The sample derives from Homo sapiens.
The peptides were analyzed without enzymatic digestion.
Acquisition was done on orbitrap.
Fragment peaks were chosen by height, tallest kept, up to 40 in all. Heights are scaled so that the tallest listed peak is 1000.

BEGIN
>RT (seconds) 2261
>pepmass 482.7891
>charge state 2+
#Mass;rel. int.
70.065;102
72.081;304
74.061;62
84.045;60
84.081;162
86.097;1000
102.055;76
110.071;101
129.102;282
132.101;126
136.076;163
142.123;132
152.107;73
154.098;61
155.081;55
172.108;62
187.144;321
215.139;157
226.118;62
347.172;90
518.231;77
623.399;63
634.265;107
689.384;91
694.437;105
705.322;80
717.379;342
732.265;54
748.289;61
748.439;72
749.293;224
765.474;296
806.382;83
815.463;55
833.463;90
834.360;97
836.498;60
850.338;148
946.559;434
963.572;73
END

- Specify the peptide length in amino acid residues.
  9 amino acid residues.

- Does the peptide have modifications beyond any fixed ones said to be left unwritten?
  No, none to report.

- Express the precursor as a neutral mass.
  Using (m/z − 1.00728) × 2, the mass is 963.564 Da.

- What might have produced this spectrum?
  QAAAVRHVL (0.99)

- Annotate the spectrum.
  {"V immonium": 72.081, "Q-NH3 immonium": 84.045, "L/I immonium": 86.097, "H immonium": 110.071, "y1": 132.101, "a2": 172.108, "y5": 623.399, "y6": 694.437, "b7-NH3": 717.379, "y7-NH3": 748.439, "y7": 765.474, "b8-H2O": 815.463, "b8": 833.463, "y8": 836.498}

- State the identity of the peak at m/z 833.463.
  The ion b8 gives the peak at m/z 833.463; it corresponds to the first 8 residues (QAAAVRHV), charge 1+.

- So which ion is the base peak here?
  Peak m/z 86.097 -> L/I immonium: the immonium ion of leucine or isoleucine.

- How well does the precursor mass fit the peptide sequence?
  With a calculated m/z of 482.7880, the error comes to +2.3 ppm.